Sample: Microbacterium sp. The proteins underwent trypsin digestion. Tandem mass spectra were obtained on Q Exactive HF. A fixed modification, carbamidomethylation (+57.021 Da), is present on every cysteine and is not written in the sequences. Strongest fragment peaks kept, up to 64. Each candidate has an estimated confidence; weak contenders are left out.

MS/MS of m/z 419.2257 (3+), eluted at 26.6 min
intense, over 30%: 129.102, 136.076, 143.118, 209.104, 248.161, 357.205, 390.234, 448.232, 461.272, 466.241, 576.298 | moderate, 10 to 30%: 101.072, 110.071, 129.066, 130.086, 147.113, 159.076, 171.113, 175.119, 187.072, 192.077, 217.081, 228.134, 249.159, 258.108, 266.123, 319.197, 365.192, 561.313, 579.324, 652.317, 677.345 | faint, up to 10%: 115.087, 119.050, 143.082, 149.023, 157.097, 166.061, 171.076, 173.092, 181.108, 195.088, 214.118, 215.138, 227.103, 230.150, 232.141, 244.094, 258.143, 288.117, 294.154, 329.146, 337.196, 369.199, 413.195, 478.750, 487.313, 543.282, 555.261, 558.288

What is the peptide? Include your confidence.
AHGVTLTDAAATK, probability 0.99

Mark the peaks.
m/z 110.071: Imm-H
m/z 115.087: internal AA-CO
m/z 129.102: y1-H2O
m/z 130.086: y1-NH3
m/z 143.082: internal AA
m/z 147.113: y1
m/z 157.097: internal GV
m/z 159.076: internal DA-CO
m/z 173.092: internal AT
m/z 181.108: a2
m/z 187.072: internal DA
m/z 195.088: internal HG
m/z 209.104: b2
m/z 214.118: internal AAA
m/z 215.138: internal TL
m/z 217.081: internal TD
m/z 230.150: y2-H2O
m/z 248.161: y2
m/z 258.108: internal DAA
m/z 258.143: internal GVT
m/z 266.123: b3
m/z 288.117: internal TDA
m/z 294.154: internal HGV
m/z 319.197: y3
m/z 329.146: internal DAAA
m/z 337.196: a4
m/z 365.192: b4
m/z 390.234: y4
m/z 448.232: b5-H2O
m/z 461.272: y5
m/z 466.241: b5
m/z 558.288: y6-H2O
m/z 561.313: b6-H2O
m/z 576.298: y6
m/z 579.324: b6
m/z 677.345: y7